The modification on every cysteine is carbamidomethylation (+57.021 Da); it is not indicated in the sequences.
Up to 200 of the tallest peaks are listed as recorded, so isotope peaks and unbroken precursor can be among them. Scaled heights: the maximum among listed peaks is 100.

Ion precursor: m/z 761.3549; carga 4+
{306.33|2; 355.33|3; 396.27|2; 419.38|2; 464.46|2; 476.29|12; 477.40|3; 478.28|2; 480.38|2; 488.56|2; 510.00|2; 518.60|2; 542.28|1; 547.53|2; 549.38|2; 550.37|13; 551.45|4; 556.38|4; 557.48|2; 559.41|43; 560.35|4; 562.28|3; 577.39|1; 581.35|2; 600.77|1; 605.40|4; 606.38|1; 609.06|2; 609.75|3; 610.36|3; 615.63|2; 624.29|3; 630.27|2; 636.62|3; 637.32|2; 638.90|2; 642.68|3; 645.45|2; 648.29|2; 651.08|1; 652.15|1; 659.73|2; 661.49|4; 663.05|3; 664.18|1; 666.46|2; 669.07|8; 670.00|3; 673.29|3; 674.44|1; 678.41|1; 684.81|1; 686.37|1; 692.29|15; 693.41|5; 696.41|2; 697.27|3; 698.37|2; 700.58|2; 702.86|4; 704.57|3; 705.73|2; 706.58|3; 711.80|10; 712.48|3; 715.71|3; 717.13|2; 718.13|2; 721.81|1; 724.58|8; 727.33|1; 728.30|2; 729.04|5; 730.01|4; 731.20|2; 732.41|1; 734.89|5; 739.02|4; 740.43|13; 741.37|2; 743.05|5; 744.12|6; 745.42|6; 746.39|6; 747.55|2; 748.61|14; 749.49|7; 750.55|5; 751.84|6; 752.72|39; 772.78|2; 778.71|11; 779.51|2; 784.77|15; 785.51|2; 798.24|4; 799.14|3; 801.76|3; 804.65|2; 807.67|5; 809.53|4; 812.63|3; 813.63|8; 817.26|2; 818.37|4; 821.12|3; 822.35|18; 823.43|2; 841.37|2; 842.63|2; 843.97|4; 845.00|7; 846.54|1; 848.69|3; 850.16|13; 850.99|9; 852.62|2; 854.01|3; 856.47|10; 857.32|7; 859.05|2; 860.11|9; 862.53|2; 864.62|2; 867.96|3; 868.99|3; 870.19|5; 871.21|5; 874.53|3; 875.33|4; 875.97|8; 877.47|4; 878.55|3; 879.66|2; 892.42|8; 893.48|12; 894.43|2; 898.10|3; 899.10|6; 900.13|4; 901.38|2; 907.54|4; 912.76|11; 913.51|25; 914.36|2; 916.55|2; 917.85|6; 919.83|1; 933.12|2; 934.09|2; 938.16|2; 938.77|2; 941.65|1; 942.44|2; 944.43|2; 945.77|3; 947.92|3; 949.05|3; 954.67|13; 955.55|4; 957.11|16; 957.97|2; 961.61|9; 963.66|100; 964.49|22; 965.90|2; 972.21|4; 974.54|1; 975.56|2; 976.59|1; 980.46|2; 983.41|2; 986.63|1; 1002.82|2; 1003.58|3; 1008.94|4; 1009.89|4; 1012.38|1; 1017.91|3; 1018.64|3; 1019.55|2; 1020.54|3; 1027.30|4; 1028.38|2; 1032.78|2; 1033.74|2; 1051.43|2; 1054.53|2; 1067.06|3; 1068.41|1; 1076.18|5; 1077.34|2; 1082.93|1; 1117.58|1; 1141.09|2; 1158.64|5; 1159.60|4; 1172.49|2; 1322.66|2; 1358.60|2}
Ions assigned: y2 306.33, y4 476.29, y5 605.40, y6 692.29, y8 892.42, y9 1020.54, b6 724.58, b16^2 912.76, b17^2 963.66, b21^3 784.77, b22^3 813.63, b23^3 856.47, b17-H2O^2 954.67, b26^3 or y26-H2O^3 957.11, y4 M+1 477.40, y5 M+1 606.38, y6 M+1 693.41
Likeliest peptide: RLDLPEGYDGWQAHDATPQEASEGIMR
Estimated probability: 98%
Elemental formula: C130H196N38O45S | Calculated monoisotopic mass: 3041.3937 Da | Share of listed intensity explained: 25% | Backbone bonds with an ion: 9 of 26 | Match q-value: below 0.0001 | Precursor neutral mass: 3041.390 Da | Order taken from the database: R1-E6, G7-A16, E20-A21, G24-I25, M26-R27

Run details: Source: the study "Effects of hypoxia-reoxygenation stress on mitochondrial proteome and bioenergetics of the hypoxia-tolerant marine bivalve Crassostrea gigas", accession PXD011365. Material from Magallana gigas was analysed. Gill mitochondria isolated; total proteins separated by 1D PAGE and in-gel trypsin digested (LTQ Orbitrap Classic), or phosphoproteins enriched with Pro-Q Diamond, short 1D PAGE cleanup, in-gel digestion, StageTips; C18 nanoLC, data-dependent CID MS/MS on LTQ Orbitrap Velos. Experimental condition: material: gill mitochondria; extract: phosphoprotein-enriched mitochondrial proteins. The peptides come from proteins digested with trypsin. The fragment scans are low resolution (about ±0.5 m/z).